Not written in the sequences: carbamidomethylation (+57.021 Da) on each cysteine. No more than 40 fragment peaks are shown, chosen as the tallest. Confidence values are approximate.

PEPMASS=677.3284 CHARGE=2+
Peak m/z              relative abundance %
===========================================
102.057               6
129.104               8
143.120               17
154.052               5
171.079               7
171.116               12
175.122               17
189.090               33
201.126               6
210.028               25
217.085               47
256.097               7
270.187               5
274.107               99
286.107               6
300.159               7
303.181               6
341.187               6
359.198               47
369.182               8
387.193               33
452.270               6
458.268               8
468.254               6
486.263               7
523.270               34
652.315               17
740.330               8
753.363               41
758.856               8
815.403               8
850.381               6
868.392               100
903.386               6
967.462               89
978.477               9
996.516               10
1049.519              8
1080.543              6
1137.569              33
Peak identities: 175.12 -> y1 +R, 303.18 -> y2 +Q, 523.27 -> y4 +GY, 652.32 -> y5 +E, 753.36 -> y6 +T, 868.39 -> y7 +D, 967.46 -> y8 +V, 1080.54 -> y9 +L, 1137.57 -> y10 +G, 217.09 -> b2 +SE, 274.11 -> b3 +G, 387.19 -> b4 +L, 486.26 -> b5 +V, 850.38 -> y7-H2O, 256.10 -> b3-H2O, 369.18 -> b4-H2O, 468.25 -> b5-H2O, 189.09 -> a2, 359.20 -> a4, 458.27 -> a5, 143.12 -> int GL-CO, 171.12 -> int GL, 270.19 -> int GLV, 300.16 -> int EGL, 102.06 -> imm. E
Top hit: SEGLVDTEGYQR (high, 99%)
Mods: none
Elemental formula: C56H88N16O23
Bonds covered: 9 of 11
Source protein: Glucose-6-phosphate 1-dehydrogenase (zwf, A0A1D2LZM3)
Position in protein: 134-145
Taxon: Brochothrix thermosphacta

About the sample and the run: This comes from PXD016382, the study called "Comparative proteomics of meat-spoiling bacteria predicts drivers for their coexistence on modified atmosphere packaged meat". Sample details: material: bacterial cells; medium: meat simulation medium; time: exponential growth phase. Digestion was done with trypsin. Fragmentation was carried out by HCD, with Q Exactive HF-X as the instrument.